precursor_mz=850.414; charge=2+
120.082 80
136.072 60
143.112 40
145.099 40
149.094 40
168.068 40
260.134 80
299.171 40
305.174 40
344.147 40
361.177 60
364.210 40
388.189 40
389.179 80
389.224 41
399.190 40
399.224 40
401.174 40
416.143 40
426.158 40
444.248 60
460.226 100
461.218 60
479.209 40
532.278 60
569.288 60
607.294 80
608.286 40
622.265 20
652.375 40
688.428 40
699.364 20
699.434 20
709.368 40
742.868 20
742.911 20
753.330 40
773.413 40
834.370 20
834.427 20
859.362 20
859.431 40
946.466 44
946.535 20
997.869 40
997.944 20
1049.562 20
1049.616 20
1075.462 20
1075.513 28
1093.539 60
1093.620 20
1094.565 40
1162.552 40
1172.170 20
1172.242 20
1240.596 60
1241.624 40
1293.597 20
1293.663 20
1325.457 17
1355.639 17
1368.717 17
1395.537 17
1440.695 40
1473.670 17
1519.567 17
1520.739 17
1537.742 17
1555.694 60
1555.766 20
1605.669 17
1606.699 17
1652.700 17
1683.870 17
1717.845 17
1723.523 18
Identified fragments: 532.28 -> y5; 859.43 -> y9; 946.47 -> y10 +S; 1093.54 -> y11 +F; 1240.60 -> y12 +F; 1440.70 -> y14 +EA; 260.13 -> b1 +(itraq4)-D; 389.18 -> b2 +E; 607.29 -> b4 +AF; 1075.51 -> y11-H2O; 361.18 -> a2; 120.08 -> F immonium
Potential peptides:
- (itraq4)-DEAFFSANAAAQASR: 0.99
Mods: an iTRAQ 4-plex tag on the N-terminus
Formula: C70[13C]3H110N21[15N]O25
Explained intensity: 26%
Protein's organism: Corchorus olitorius
Order not fixed by the main ion series: A7-A10, A11-R15

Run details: Sample: Corchorus olitorius. Experimental condition: run type: fraction series; material: seedling extracellular matrix; extract: CaCl2-extracted cell wall proteins; itraq mix: uninfected control (114), Macrophomina phaseolina infected 24 h (115), 48 h (116), 96 h (117); fraction: SCX fraction 1. Peptides were produced with trypsin as the protease. Instrument: TripleTOF 6600.